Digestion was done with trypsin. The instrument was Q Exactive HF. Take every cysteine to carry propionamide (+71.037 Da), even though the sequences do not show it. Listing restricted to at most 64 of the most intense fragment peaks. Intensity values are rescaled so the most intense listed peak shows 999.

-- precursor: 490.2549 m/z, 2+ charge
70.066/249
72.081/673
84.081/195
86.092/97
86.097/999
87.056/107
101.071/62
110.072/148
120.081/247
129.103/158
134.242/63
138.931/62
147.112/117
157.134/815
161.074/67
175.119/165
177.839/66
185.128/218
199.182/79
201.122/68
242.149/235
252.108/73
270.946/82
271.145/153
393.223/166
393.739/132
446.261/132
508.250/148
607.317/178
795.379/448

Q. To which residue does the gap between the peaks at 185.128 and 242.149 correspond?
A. The distance between the peaks is 57.021, which fits the residue mass of glycine (G), 57.021.

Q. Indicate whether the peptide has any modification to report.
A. No.

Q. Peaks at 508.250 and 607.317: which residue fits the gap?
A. Observed 99.067, residue mass 99.068, matched to valine (V).

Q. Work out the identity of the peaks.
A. 86.097 is imm(L/I), 157.134 is a2, 72.081 is imm(V), 795.379 is y7, 120.081 is imm(F), 242.149 is b3, 185.128 is b2, 607.317 is y5, 393.223 is y3, 175.119 is y1, 508.250 is y4

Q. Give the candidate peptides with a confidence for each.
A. ALGMVDAFR, firm, 99%

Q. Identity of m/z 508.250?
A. The peak at m/z 508.250 belongs to y4, i.e. the last 4 residues (DAFR), charge 1+.

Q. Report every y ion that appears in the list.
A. y1, y3, y4, y5 and y7.